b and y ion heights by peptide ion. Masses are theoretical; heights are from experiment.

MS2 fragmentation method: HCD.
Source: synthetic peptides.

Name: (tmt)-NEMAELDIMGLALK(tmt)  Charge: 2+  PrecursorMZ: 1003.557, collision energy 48
344.213, 64% b1
376.276, 70% y1
473.256, 100% b2
489.360, 18% y2
560.397, 14% y3
604.296, 53% b3
673.481, 2% y4
675.333, 33% b4
730.502, 5% y5
804.376, 38% b5
861.543, 2% y6
917.460, 7% b6
1032.487, 38% b7
1145.571, 2% b8
1333.633, 2% b10

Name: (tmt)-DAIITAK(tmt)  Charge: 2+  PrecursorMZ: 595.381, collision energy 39
345.197, 82% b1
376.276, 49% y1
416.234, 89% b2
447.313, 36% y2
529.318, 100% b3
548.361, 70% y3
642.402, 54% b4
661.445, 55% y4
743.450, 23% b5
774.529, 18% y5
814.487, 11% b6
845.566, 25% y6

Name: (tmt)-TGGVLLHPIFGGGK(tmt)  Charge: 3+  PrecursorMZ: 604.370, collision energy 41
331.218, 4% b1
347.708, 2% y5++
376.276, 8% y1
388.239, 2% b2
433.297, 9% y2
445.261, 16% b3
452.776, 2% y7++
454.282, 10% b7++
490.319, 17% y3
502.808, 3% b8++
544.329, 69% b4
547.340, 51% y4
657.413, 100% b5
694.409, 64% y5
770.497, 56% b6
807.493, 11% y6
904.545, 19% y7
907.556, 4% b7

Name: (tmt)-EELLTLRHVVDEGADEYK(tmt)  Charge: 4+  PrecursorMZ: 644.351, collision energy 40
270.173, 3% y2++
359.213, 7% b1
376.276, 100% y1
407.910, 2% b8+++
488.255, 13% b2
512.298, 11% b11+++
539.339, 63% y2
542.832, 24% b7++
555.312, 3% b12+++
601.339, 17% b3
611.361, 42% b8++
660.896, 27% b9++
668.382, 21% y3
710.430, 17% b10++
714.424, 10% b4
767.943, 51% b11++
783.409, 20% y4
815.471, 7% b5
832.464, 10% b12++
854.446, 3% y5
860.975, 25% b13++
896.494, 5% b14++
911.467, 4% y6
928.555, 3% b6
954.007, 18% b15++
1084.656, 4% b7

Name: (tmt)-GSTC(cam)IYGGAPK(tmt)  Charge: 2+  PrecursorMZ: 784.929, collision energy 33
287.192, 8% b1
374.224, 10% b2
376.276, 9% y1
473.328, 100% y2
475.271, 10% b3
544.366, 10% y3
601.387, 13% y4
635.302, 27% b4
658.409, 36% y5
748.386, 32% b5
821.472, 40% y6
911.449, 22% b6
934.556, 9% y7
968.471, 9% b7
1025.492, 19% b8
1094.587, 7% y8
1096.529, 43% b9
1195.634, 4% y9
1282.666, 4% y10

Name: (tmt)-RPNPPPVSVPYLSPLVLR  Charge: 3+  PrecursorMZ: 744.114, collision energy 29
175.119, 3% y1
347.714, 3% b4++
396.240, 15% b5++
444.766, 6% b6++
494.301, 12% b7++
529.324, 32% y9++
537.817, 50% b8++
578.858, 9% y10++
587.351, 50% b9++
597.408, 12% y5
635.877, 3% b10++
684.440, 21% y6
717.409, 9% b11++
773.951, 6% b12++
797.524, 24% y7
817.467, 9% b13++
960.588, 15% y8
987.594, 3% b7
1057.641, 100% y9
1074.626, 12% b8
1156.709, 6% y10
1173.694, 26% b9
1243.741, 9% y11
1439.862, 3% y13

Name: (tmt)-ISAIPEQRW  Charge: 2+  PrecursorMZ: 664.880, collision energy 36
205.097, 5% y1
343.254, 30% b1
361.198, 5% y2
430.286, 24% b2
489.257, 58% y3
501.323, 81% b3
562.835, 17% b8++
614.407, 100% b4
618.299, 1% y4
711.460, 2% b5
715.352, 30% y5
828.436, 6% y6
840.503, 28% b6
899.473, 9% y7
968.561, 5% b7
986.505, 47% y8

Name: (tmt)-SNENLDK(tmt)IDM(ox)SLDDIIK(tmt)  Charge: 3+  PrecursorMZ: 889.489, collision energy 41
317.202, 26% b1
376.276, 100% y1
431.245, 16% b2
489.360, 44% y2
560.288, 26% b3
602.444, 49% y3
630.353, 30% b7++
674.331, 32% b4
686.895, 13% b8++
717.471, 33% y4
744.409, 71% b9++
787.415, 15% b5
817.927, 1% b10++
832.498, 13% y5
902.442, 74% b6
945.582, 14% y6
1032.614, 10% y7
1033.012, 2% b14++
1259.700, 4% b7
1487.811, 4% b9

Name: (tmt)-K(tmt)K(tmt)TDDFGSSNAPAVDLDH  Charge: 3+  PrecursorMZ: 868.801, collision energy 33
156.077, 100% y1
271.104, 49% y2
384.188, 16% y3
472.847, 3% b2++
499.215, 20% y4
580.884, 44% b4++
587.428, 10% b1
598.283, 8% y5
638.397, 50% b5++
711.932, 6% b6++
740.442, 9% b7++
766.373, 17% y7
783.958, 7% b8++
827.474, 8% b9++
837.410, 6% y8
884.496, 58% b10++
920.014, 71% b11++
968.541, 9% b12++
1004.059, 33% b13++
1053.594, 12% b14++
1111.107, 36% b15++
1167.649, 7% b16++
1225.162, 28% b17++

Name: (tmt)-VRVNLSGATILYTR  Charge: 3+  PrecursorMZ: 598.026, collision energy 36
175.119, 67% y1
243.174, 11% b2++
349.729, 22% b4++
439.230, 33% y3
449.787, 11% b6++
478.298, 11% b7++
513.817, 22% b8++
552.314, 56% y4
564.340, 100% b9++
620.882, 89% b10++
665.398, 33% y5
677.424, 67% b11++
758.956, 11% b12++
766.446, 33% y6
809.480, 11% b13++
837.483, 11% y7
894.504, 56% y8
981.536, 56% y9
1127.673, 22% b9